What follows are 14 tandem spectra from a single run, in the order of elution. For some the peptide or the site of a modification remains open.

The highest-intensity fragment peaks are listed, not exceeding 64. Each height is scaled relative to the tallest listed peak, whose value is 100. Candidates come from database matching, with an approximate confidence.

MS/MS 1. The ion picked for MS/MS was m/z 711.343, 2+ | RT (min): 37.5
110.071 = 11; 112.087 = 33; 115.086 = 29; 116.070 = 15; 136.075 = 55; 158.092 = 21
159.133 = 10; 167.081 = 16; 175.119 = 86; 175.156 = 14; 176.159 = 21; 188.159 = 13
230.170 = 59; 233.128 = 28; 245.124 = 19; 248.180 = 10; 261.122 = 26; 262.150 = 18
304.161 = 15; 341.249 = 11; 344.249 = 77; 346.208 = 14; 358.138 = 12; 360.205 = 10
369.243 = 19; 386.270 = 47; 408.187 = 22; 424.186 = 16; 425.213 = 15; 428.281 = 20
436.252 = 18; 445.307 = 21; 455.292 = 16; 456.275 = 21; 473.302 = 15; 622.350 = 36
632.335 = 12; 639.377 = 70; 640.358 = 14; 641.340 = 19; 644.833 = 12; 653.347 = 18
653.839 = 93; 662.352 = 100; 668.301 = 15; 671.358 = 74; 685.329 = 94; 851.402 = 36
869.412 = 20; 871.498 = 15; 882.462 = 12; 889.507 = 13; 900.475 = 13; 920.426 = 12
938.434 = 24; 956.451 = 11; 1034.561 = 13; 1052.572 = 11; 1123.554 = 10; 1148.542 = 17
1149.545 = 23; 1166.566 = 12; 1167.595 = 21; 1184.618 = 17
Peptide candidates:
- [TMT6plex]-RSPS[Phospho]PYYSR: 80%
- [TMT6plex]-RS[Phospho]PSPYYSR: 15%
Same sequence; the site is what is uncertain.
Interpreted peaks for the first candidate:
  112.087 imm. R-17
  136.075 imm. Y
  158.092 y1-17
  175.119 y1
  230.170 whole tag
  233.128 internal PY-28
  245.124 y2-17
  261.122 internal PY
  262.150 y2
  386.270 b1
  408.187 y3-17
  424.186 internal PYY
  425.213 y3
  445.307 a2
  455.292 b2-18
  456.275 b2-17
  473.302 b2
  639.377 b4-98
  662.352 prec-98^2
  668.301 y5-17
  685.329 y5
  851.402 y7-98
  938.434 y8-98

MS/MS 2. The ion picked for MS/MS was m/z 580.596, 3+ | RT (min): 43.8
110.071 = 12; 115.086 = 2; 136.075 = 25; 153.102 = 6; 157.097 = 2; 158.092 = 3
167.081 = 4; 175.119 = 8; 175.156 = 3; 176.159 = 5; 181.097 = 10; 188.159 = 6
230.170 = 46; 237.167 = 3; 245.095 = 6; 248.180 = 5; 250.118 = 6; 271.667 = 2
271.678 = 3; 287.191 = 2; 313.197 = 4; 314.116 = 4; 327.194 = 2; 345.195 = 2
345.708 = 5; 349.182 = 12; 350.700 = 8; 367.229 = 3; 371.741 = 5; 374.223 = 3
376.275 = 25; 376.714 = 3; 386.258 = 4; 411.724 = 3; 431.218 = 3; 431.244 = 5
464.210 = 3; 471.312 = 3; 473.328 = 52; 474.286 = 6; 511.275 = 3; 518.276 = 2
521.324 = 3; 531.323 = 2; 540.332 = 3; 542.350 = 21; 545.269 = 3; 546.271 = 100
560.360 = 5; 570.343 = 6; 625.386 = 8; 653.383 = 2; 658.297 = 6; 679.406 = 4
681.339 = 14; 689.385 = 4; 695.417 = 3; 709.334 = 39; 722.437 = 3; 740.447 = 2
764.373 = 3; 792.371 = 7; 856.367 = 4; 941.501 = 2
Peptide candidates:
- [TMT6plex]-GSGDYM[Oxidation]PM[Oxidation]S[Phospho]PK[TMT6plex]: 99%
Mods: a TMT 6/10/11-plex tag on the N-terminus, oxidation on M6, oxidation on M8, phosphorylation on S9 and a TMT 6/10/11-plex tag on K11
Taxon: Homo sapiens
Interpreted peaks:
  136.075 imm. Y
  230.170 whole tag
  237.167 y2^2
  245.095 internal M[Oxidation]P
  271.678 y3-98^2
  287.191 b1
  345.195 y4-98^2
  374.223 b2
  376.275 y1
  431.244 b3
  473.328 y2
  518.276 a4
  542.350 y3-98
  546.271 b4
  681.339 a5
  689.385 y4-98
  709.334 b5
  792.371 b6-64
  856.367 b6

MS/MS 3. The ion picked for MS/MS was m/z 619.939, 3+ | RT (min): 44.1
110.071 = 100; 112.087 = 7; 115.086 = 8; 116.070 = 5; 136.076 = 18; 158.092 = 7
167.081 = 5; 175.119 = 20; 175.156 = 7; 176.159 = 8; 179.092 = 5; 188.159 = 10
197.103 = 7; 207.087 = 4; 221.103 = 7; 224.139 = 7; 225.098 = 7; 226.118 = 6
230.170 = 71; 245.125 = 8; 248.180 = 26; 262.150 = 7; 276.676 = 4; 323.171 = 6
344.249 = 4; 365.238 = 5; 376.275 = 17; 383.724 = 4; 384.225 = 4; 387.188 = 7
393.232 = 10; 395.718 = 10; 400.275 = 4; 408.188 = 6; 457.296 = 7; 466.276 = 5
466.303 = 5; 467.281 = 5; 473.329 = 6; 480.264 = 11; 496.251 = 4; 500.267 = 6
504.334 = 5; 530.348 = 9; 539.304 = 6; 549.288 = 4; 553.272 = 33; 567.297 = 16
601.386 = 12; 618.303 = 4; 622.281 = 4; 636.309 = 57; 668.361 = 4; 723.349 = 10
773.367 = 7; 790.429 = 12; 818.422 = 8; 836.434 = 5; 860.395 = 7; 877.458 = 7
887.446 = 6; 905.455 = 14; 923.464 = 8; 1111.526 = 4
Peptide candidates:
- [TMT6plex]-YSSSSLS[Phospho]HM[Oxidation]GAYSR: 40%
- [TMT6plex]-YSSSS[Phospho]LSHM[Oxidation]GAYSR: 35%
- [TMT6plex]-YSSS[Phospho]SLSHM[Oxidation]GAYSR: 20%
Same sequence; the site is what is uncertain.
Taxon: Homo sapiens
Interpreted peaks for the first candidate:
  110.071 imm. H
  112.087 imm. R-17
  136.076 imm. Y
  158.092 y1-17
  175.119 y1
  230.170 whole tag
  245.125 y2-17
  262.150 y2
  365.238 a1
  393.232 b1
  408.188 y3-17
  480.264 b2
  496.251 y4
  539.304 a3
  549.288 b3-18
  553.272 y5
  567.297 b3
  636.309 y6-64
  723.349 b5-18
  773.367 y7-64
  836.434 b6-18
  923.464 b7-98

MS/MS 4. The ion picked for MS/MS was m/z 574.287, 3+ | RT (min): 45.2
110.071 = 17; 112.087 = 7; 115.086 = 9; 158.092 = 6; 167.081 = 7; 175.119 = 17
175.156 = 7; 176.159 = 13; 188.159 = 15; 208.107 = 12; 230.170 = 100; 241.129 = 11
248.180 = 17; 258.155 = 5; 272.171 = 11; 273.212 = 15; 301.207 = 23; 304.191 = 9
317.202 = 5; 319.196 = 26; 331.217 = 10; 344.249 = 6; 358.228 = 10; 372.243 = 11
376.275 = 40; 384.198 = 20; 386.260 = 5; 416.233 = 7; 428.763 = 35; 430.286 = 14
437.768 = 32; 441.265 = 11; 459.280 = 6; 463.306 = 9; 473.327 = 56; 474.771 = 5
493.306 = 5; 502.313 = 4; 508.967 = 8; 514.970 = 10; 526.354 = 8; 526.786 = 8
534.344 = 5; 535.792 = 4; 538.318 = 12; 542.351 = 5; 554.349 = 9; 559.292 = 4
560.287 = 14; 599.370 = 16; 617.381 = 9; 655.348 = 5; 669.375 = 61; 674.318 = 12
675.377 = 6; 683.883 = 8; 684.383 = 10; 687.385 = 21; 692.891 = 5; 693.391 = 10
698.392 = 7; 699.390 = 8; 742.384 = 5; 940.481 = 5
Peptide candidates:
- [TMT6plex]-AAS[Phospho]LDTRGS[Phospho]PK[TMT6plex]: 65%
- [TMT6plex]-AAS[Phospho]LDT[Phospho]RGSPK[TMT6plex]: 25%
- [TMT6plex]-AASLDT[Phospho]RGS[Phospho]PK[TMT6plex]: 5%
Same sequence; the site is what is uncertain.
Taxon: Homo sapiens
Interpreted peaks for the first candidate:
  112.087 imm. R-17
  230.170 whole tag
  273.212 a1
  301.207 b1
  344.249 a2
  372.243 b2
  376.275 y1
  428.763 y6-98^2
  441.265 b3-98
  473.327 y2
  542.351 y3-98
  554.349 b4-98
  599.370 y4-98
  669.375 b5-98

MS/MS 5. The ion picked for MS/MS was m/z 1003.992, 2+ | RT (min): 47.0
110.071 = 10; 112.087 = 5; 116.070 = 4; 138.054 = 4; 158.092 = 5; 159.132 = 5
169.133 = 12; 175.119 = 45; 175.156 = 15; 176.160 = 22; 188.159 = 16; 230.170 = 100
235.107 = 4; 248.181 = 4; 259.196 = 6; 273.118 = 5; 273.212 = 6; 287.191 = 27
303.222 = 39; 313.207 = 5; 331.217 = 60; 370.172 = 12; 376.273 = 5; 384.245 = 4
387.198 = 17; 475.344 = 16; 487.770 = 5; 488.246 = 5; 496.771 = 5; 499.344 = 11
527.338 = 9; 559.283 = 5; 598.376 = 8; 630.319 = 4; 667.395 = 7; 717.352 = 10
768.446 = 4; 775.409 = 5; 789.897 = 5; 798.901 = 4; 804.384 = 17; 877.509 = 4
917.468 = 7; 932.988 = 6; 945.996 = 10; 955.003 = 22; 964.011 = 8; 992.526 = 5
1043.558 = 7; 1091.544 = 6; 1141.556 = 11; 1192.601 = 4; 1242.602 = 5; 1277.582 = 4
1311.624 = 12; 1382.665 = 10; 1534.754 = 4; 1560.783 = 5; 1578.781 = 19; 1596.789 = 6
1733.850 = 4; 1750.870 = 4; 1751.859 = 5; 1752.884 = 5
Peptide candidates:
- [TMT6plex]-TPVAS[Phospho]THSISSAATPDR: 95%
Mods: a TMT 6/10/11-plex tag on the N-terminus and phosphorylation on S5
Taxon: Homo sapiens
Interpreted peaks:
  110.071 imm. H
  112.087 imm. R-17
  158.092 y1-17
  175.119 y1
  230.170 whole tag
  273.118 y2-17
  303.222 a1
  331.217 b1
  370.172 y3-17
  387.198 y3
  488.246 y4
  496.771 b8-98^2
  499.344 a3
  527.338 b3
  559.283 y5
  598.376 b4
  630.319 y6
  667.395 b5-98
  717.352 y7
  768.446 b6-98
  789.897 y16-98^2
  804.384 y8
  917.468 y9
  955.003 prec-98^2
  992.526 b8-98
  1141.556 y11
  1242.602 y12
  1311.624 y13-98
  1382.665 y14-98
  1578.781 y16-98

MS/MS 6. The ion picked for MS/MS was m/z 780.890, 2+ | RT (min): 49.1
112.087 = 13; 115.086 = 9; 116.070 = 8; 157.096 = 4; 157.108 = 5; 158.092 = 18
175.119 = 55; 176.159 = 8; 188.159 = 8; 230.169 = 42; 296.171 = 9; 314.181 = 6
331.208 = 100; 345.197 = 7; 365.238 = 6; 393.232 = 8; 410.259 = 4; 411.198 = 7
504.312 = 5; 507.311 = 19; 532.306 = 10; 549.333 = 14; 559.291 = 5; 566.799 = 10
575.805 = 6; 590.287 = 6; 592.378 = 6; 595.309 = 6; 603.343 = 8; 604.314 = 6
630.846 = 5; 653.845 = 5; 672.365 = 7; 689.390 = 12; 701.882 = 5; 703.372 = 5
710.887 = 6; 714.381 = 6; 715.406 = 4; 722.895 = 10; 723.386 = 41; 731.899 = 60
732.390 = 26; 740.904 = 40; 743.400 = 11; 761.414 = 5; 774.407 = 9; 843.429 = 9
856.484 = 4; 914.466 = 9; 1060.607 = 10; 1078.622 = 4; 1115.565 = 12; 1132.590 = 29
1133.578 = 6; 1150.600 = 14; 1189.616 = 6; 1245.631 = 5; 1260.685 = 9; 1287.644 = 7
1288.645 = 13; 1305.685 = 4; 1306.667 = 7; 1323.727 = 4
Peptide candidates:
- [TMT6plex]-YRAS[Phospho]ALGSDGVR: 99%
Mods: a TMT 6/10/11-plex tag on the N-terminus and phosphorylation on S4
Taxon: Homo sapiens
Interpreted peaks:
  112.087 imm. R-17
  157.096 internal GV
  157.108 y1-18
  158.092 y1-17
  175.119 y1
  230.169 whole tag
  314.181 y3-17
  331.208 y3
  365.238 a1
  393.232 b1
  532.306 b2-17
  549.333 b2
  566.799 b9-98^2
  590.287 y6
  592.378 a3
  595.309 b10-98^2
  603.343 b3-17
  689.390 b4-98
  703.372 y7
  731.899 prec-98^2
  774.407 y8
  843.429 y9-98
  914.466 y10-98
  1132.590 b9-98
  1189.616 b10-98

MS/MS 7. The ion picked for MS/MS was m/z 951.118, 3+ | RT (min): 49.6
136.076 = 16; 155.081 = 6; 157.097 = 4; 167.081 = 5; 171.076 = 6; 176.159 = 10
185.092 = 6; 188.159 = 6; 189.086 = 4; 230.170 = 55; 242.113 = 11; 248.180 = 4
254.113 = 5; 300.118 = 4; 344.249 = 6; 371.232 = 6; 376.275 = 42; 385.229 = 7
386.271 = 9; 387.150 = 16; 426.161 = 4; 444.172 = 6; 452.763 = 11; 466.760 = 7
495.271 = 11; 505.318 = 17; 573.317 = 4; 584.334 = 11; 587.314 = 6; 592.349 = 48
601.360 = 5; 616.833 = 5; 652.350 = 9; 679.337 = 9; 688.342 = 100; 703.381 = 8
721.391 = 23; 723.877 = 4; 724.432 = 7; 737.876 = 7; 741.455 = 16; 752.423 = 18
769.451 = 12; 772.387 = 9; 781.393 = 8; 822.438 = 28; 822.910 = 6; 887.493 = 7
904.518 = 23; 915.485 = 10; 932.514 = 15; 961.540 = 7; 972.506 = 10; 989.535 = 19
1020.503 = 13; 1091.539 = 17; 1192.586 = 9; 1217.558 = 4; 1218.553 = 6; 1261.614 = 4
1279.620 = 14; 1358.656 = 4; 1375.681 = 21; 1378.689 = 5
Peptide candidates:
- [TMT6plex]-RTGGPAYGPSSDVSTAS[Phospho]ETESEK[TMT6plex]: 85%
- [TMT6plex]-RTGGPAYGPSSDVST[Phospho]ASETESEK[TMT6plex]: 5%
Same sequence; the site is what is uncertain.
Mods: a TMT 6/10/11-plex tag on the N-terminus, phosphorylation on S17 and a TMT 6/10/11-plex tag on K23
Taxon: Homo sapiens
Interpreted peaks for the first candidate:
  136.076 imm. Y
  155.081 internal GP
  157.097 internal PS-28
  167.081 internal PS-18
  171.076 internal ST-18
  185.092 internal PS
  189.086 internal ST
  230.170 whole tag
  242.113 internal GPS
  376.275 y1
  385.229 b6^2
  386.271 b1
  387.150 internal PSSD
  466.760 b7^2
  495.271 b8^2
  505.318 y2
  584.334 b4-17
  587.314 b10^2
  592.349 y3
  601.360 b4
  679.337 b12-18^2
  688.342 b12^2
  703.381 y4-18
  721.391 y4
  737.876 b13^2
  741.455 a6
  752.423 b6-17
  769.451 b6
  772.387 b14-18^2
  781.393 b14^2
  822.438 y5
  822.910 b15-18^2
  904.518 a7
  915.485 b7-17
  932.514 b7
  961.540 a8
  972.506 b8-17
  989.535 b8
  1020.503 y7-98
  1091.539 y8-98
  1192.586 y9-98
  1279.620 y10-98
  1358.656 b12-17
  1375.681 b12
  1378.689 y11-98

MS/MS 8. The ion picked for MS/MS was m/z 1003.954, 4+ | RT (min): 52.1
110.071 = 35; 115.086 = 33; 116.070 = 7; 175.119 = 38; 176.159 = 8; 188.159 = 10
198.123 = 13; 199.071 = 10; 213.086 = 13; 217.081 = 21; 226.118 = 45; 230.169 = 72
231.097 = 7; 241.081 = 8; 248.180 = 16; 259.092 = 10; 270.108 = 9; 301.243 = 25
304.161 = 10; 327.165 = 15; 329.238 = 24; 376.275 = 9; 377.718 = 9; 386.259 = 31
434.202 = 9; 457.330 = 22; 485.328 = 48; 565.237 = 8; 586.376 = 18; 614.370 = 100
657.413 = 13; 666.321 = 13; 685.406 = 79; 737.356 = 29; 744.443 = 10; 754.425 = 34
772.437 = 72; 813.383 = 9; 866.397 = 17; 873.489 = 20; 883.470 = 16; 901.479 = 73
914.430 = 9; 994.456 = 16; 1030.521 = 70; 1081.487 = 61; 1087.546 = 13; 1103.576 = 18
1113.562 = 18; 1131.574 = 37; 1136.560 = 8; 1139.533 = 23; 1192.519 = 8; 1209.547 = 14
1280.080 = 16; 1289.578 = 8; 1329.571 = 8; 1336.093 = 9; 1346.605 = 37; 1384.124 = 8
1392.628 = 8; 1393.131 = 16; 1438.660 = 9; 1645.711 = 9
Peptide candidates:
- [TMT6plex]-VGVEASEETPQTSSSSARPGT[Phospho]PSDHQSQEASQFER: 25%
- [TMT6plex]-VGVEASEETPQTS[Phospho]SSSARPGTPSDHQSQEASQFER: 15%
- [TMT6plex]-VGVEASEETPQTSS[Phospho]SSARPGTPSDHQSQEASQFER: 15%
- [TMT6plex]-VGVEASEETPQTSSS[Phospho]SARPGTPSDHQSQEASQFER: 15%
Same sequence; the site is what is uncertain.
Interpreted peaks for the first candidate:
  110.071 imm. H
  175.119 y1
  199.071 internal SE-18
  213.086 internal ET-18
  217.081 internal SE
  226.118 y3^2
  230.169 whole tag
  231.097 internal ET
  241.081 internal EE-18
  259.092 internal EE
  301.243 a1
  304.161 y2
  327.165 internal TPQ
  329.238 b1
  386.259 b2
  434.202 y3-17
  457.330 a3
  485.328 b3
  565.237 internal PSDHQ
  586.376 a4
  614.370 b4
  657.413 a5
  666.321 y5
  685.406 b5
  737.356 y6
  744.443 a6
  754.425 b6-18
  772.437 b6
  866.397 y7
  873.489 a7
  883.470 b7-18
  901.479 b7
  994.456 y8
  1030.521 b8
  1081.487 y9
  1103.576 a9
  1113.562 b9-18
  1131.574 b9
  1192.519 y10-17
  1209.547 y10
  1280.080 y24-98^2
  1329.571 y11-17
  1346.605 y11
  1392.628 y26-98^2
  1393.131 y26-98^2+i
  1645.711 y14

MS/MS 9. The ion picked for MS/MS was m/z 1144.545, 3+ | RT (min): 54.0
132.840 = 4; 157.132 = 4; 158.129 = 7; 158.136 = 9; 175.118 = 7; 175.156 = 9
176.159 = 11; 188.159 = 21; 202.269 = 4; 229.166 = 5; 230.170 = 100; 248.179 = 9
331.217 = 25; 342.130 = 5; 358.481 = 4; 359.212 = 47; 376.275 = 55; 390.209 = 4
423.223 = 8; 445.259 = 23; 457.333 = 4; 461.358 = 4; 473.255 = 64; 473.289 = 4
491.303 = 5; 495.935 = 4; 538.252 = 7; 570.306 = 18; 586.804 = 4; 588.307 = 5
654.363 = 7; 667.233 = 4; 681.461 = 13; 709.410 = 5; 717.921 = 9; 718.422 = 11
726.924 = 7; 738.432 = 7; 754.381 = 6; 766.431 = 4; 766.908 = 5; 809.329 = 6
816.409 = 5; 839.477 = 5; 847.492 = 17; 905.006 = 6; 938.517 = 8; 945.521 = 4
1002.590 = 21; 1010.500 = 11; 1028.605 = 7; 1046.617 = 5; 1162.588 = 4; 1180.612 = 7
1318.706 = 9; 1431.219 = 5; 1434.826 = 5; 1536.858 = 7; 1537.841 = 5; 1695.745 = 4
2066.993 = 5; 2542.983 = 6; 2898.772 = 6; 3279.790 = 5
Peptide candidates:
- [TMT6plex]-ENPPVEDSS[Phospho]DEDDK[TMT6plex]RNQGNLYDK[TMT6plex]: 50%
- [TMT6plex]-ENPPVEDS[Phospho]SDEDDK[TMT6plex]RNQGNLYDK[TMT6plex]: 45%
Same sequence; the site is what is uncertain.
Taxon: Homo sapiens
Interpreted peaks for the first candidate:
  230.170 whole tag
  331.217 a1
  359.212 b1
  376.275 y1
  423.223 internal PPVE
  445.259 a2
  473.255 b2
  473.289 y2-18
  491.303 y2
  538.252 internal PPVED
  570.306 b3
  654.363 y3
  738.432 a5
  766.431 b5
  847.492 y10^2
  905.006 y11^2
  938.517 y6
  1010.500 b7
  1180.612 y8
  1318.706 y9-18

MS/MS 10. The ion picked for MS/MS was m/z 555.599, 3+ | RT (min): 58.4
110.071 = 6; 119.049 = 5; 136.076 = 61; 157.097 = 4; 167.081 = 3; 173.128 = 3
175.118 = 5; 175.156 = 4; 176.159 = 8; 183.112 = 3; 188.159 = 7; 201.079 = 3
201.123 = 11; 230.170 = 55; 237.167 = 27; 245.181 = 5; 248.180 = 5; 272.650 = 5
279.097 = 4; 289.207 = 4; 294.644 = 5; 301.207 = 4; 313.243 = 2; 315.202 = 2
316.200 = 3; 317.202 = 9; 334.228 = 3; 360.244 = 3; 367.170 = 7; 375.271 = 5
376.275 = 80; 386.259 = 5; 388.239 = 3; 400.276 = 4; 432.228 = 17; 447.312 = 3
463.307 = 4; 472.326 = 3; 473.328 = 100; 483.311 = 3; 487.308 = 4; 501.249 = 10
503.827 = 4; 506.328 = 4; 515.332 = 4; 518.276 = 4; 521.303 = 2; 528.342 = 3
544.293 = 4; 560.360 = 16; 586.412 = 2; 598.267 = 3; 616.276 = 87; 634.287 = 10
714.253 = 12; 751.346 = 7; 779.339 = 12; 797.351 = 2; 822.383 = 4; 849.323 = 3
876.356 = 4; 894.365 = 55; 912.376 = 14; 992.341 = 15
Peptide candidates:
- [TMT6plex]-SDS[Phospho]DYDLSPK[TMT6plex]: 99%
Mods: a TMT 6/10/11-plex tag on the N-terminus, phosphorylation on S3 and a TMT 6/10/11-plex tag on K10
Interpreted peaks:
  136.076 imm. Y
  173.128 internal LS-28
  183.112 internal LS-18
  201.123 internal LS
  230.170 whole tag
  237.167 y2^2
  279.097 internal DY
  289.207 a1
  317.202 b1
  376.275 y1
  432.228 b2
  473.328 y2
  501.249 b3-98
  560.360 y3
  616.276 b4-98
  714.253 b4
  779.339 b5-98
  894.365 b6-98
  992.341 b6

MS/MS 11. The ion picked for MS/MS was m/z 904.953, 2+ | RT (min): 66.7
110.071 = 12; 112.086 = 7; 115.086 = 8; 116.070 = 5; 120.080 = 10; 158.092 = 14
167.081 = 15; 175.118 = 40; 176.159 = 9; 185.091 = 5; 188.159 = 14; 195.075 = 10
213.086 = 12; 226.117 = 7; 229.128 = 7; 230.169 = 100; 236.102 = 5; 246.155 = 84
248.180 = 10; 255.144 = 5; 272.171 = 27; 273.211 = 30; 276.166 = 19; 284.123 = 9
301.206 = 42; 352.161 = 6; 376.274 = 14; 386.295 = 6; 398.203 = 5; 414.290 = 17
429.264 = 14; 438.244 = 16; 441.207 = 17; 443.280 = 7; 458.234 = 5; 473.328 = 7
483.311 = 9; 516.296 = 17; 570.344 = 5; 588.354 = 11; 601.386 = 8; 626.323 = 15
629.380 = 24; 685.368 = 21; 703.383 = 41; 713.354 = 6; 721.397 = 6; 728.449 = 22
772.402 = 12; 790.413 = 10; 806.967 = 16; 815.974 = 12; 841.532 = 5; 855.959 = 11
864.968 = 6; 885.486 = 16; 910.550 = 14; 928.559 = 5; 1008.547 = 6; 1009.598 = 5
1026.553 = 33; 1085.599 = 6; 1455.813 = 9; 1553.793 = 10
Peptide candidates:
- [TMT6plex]-ALSSDSILS[Phospho]PAPDAR: 50%
- [TMT6plex]-ALSSDS[Phospho]ILSPAPDAR: 45%
Same sequence; the site is what is uncertain.
Taxon: Homo sapiens
Interpreted peaks for the first candidate:
  112.086 imm. R-17
  158.092 y1-17
  175.118 y1
  185.091 internal PD-28
  213.086 internal PD
  229.128 y2-17
  230.169 whole tag
  246.155 y2
  273.211 a1
  284.123 internal APD
  301.206 b1
  386.295 a2
  414.290 b2
  441.207 y4-17
  458.234 y4
  473.328 a3
  483.311 b3-18
  570.344 b4-18
  588.354 b4
  626.323 y6
  685.368 b5-18
  703.383 b5
  772.402 b6-18
  790.413 b6
  855.959 prec-98^2
  885.486 b7-18
  1008.547 y10-98
  1085.599 b9-98

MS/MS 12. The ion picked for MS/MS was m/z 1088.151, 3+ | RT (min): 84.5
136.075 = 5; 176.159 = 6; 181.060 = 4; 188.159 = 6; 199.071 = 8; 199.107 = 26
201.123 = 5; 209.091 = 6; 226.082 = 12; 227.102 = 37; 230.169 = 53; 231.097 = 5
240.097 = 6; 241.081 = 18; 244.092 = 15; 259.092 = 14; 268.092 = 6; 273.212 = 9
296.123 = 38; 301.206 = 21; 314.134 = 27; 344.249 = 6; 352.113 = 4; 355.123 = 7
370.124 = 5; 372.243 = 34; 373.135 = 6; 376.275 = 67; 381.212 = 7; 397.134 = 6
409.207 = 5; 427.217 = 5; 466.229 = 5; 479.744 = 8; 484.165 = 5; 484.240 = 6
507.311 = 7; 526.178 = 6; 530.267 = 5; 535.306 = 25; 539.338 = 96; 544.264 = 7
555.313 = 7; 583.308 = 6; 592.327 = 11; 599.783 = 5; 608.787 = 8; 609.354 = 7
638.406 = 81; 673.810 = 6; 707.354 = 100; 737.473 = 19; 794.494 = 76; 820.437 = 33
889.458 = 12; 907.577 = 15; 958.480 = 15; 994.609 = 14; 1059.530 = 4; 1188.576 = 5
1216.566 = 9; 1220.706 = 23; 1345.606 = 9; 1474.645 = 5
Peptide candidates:
- [TMT6plex]-AAYGDLS[Phospho]S[Phospho]EEEEENEPESLGVVYK[TMT6plex]: 99%
Mods: a TMT 6/10/11-plex tag on the N-terminus, phosphorylation on S7, phosphorylation on S8 and a TMT 6/10/11-plex tag on K24
Taxon: Homo sapiens
Interpreted peaks:
  136.075 imm. Y
  199.107 internal EP-28
  201.123 internal SL
  209.091 internal EP-18
  226.082 internal EN-18
  227.102 internal EP
  230.169 whole tag
  231.097 internal EE-28
  241.081 internal EE-18
  244.092 internal EN
  259.092 internal EE
  273.212 a1
  296.123 internal PES-18
  301.206 b1
  314.134 internal PES
  344.249 a2
  355.123 internal EEN-18
  372.243 b2
  373.135 internal EEN
  376.275 y1
  427.217 internal PESL
  484.240 internal PESLG
  507.311 a3
  535.306 b3
  539.338 y2
  583.308 internal PESLGV
  592.327 b4
  638.406 y3
  707.354 b5
  737.473 y4
  794.494 y5
  820.437 b6
  889.458 b7-98
  907.577 y6
  994.609 y7
  1220.706 y9

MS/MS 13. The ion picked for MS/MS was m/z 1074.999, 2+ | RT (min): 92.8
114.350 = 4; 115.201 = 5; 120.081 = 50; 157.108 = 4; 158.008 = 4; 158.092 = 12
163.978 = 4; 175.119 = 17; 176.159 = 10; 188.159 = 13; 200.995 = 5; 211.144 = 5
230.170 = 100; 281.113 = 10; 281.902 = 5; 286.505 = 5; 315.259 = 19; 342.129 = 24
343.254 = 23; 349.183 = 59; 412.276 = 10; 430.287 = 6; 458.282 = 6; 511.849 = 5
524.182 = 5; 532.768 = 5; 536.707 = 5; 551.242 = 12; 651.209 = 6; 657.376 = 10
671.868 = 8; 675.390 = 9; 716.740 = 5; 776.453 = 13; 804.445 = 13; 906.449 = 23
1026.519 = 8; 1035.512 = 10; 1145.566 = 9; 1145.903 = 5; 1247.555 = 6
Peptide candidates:
- [TMT6plex]-LSTGS[Phospho]FPEDLLESDSSR: 55%
- [TMT6plex]-LST[Phospho]GSFPEDLLESDSSR: 35%
- [TMT6plex]-LS[Phospho]TGSFPEDLLESDSSR: 5%
Same sequence; the site is what is uncertain.
Taxon: Homo sapiens
Interpreted peaks for the first candidate:
  120.081 imm. F
  157.108 y1-18
  158.092 y1-17
  175.119 y1
  230.170 whole tag
  315.259 a1
  342.129 internal PED
  343.254 b1
  349.183 y3
  412.276 b2-18
  430.287 b2
  551.242 y5
  657.376 b5-98
  804.445 b6-98
  906.449 y8
  1145.566 b9-98

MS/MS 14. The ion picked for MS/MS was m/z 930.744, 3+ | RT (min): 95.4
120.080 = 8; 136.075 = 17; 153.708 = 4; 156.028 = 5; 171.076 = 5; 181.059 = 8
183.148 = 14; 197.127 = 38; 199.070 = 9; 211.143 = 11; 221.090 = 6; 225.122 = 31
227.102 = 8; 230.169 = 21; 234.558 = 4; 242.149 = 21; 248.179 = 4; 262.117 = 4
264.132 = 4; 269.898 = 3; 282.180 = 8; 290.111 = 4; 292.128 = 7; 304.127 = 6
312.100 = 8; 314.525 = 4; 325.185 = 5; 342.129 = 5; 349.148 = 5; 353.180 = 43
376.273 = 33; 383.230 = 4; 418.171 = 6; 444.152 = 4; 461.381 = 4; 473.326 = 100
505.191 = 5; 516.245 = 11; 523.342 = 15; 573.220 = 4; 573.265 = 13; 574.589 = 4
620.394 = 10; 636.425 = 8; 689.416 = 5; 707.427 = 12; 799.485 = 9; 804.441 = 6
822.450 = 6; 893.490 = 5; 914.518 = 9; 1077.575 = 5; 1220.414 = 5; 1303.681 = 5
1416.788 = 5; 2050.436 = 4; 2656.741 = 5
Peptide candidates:
- [Acetyl]-S[Phospho]LQYGAEET[Phospho]PLAGSYGAADSFPK[TMT6plex]: 55%
- [Acetyl]-S[Phospho]LQYGAEETPLAGS[Phospho]YGAADSFPK[TMT6plex]: 20%
- [Acetyl]-S[Phospho]LQYGAEETPLAGSY[Phospho]GAADSFPK[TMT6plex]: 10%
Same sequence; the site is what is uncertain.
Taxon: Homo sapiens
Interpreted peaks for the first candidate:
  120.080 imm. F
  136.075 imm. Y
  183.148 internal PL-28
  211.143 internal PL
  221.090 internal YG
  225.122 b2-98
  230.169 whole tag
  242.149 internal LQ
  264.132 internal QY-28
  282.180 internal PLA
  292.128 internal QY
  349.148 internal QYG
  353.180 b3-98
  376.273 y1
  473.326 y2
  516.245 b4-98
  573.265 b5-98
  620.394 y3
  689.416 y4-18
  707.427 y4
  804.441 y5-18
  822.450 y5
  893.490 y6

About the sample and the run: The biological source of the sample is Homo sapiens. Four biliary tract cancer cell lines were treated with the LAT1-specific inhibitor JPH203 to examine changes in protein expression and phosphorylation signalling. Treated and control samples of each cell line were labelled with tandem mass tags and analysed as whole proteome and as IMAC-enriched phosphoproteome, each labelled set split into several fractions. Recorded for this sample: strain: KKU-100; material: biliary tract cancer cells; extract: IMAC phosphopeptide enrichment. Proteolytic enzyme: trypsin. Measurements were performed with Q Exactive as the instrument.